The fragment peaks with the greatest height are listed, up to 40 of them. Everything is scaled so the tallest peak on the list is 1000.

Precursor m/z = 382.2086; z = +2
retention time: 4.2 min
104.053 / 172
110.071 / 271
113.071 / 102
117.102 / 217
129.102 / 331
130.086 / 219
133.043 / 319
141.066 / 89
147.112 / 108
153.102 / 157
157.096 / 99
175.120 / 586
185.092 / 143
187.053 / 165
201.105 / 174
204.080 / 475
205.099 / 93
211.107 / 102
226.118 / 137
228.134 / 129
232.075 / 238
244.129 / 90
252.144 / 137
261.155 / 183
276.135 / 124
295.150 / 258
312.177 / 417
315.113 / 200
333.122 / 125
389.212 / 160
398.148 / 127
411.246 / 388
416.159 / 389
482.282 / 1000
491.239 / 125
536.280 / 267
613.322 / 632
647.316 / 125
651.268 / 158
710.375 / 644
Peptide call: VQFGANK (confidence 90%)
Chemical formula: C34H54N10O10
Precursor error: +0.3 ppm
Share of listed intensity explained: 17%
Peak annotations:
104.053 / 172 <?>
110.071 / 271 <?>
113.071 / 102 <?>
117.102 / 217 <?>
129.102 / 331 <y1-H2O>
130.086 / 219 <y1-NH3>
133.043 / 319 <?>
141.066 / 89 <?>
147.112 / 108 <y1>
153.102 / 157 <?>
157.096 / 99 <?>
175.120 / 586 <?>
185.092 / 143 <?>
187.053 / 165 <?>
201.105 / 174 <?>
204.080 / 475 <?>
205.099 / 93 <?>
211.107 / 102 <b2-NH3>
226.118 / 137 <?>
228.134 / 129 <b2>
232.075 / 238 <?>
244.129 / 90 <y2-NH3>
252.144 / 137 <?>
261.155 / 183 <y2>
276.135 / 124 <?>
295.150 / 258 <?>
312.177 / 417 <?>
315.113 / 200 <?>
333.122 / 125 <?>
389.212 / 160 <y4>
398.148 / 127 <?>
411.246 / 388 <?>
416.159 / 389 <?>
482.282 / 1000 <?>
491.239 / 125 <?>
536.280 / 267 <y5>
613.322 / 632 <?>
647.316 / 125 <y6-NH3>
651.268 / 158 <?>
710.375 / 644 <?>
Probable second peptide in the scan: C[Carbamidomethyl]ATTPMAVHR, 3+, precursor 381.85. Ions: 175.120 = y1; 232.075 = b2; 312.177 = y2; 333.122 = b3; 411.246 = y3; 482.282 = y4; 613.322 = y5; 710.375 = y6

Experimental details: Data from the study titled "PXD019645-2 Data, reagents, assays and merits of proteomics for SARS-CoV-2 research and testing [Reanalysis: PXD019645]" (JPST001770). Cell line proteomes, deep-scale with peptide fractionation; LC-MS/MS on an Orbitrap Fusion Lumos; reanalysed with MaxQuant. Digestion of the proteins employed trypsin. Measured on Orbitrap Fusion Lumos.